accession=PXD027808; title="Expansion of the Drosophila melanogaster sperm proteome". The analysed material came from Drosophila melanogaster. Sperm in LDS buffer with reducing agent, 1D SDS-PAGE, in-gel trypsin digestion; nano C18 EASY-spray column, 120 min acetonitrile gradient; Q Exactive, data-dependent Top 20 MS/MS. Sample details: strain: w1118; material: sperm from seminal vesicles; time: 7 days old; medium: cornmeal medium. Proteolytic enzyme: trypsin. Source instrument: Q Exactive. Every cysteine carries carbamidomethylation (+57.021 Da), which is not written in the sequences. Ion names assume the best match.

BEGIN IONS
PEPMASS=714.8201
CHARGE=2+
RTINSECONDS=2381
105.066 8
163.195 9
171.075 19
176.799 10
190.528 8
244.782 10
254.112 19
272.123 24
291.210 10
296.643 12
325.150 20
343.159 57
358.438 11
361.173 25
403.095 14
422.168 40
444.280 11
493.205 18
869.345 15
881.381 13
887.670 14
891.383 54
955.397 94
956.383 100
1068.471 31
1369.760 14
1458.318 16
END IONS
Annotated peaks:
171.075,b2-H2O
272.123,b3-H2O
343.159,b4-H2O
361.173,b4
422.168,y3
493.205,y4
891.383,y8-CH4SO
955.397,y8
1068.471,y9
First choice: TSTAISVM[+15.9949]EACDK 0.90
Elemental formula: C56H97N15O24S2
Order taken from the database: T1-A4, S6-E9, C11-K13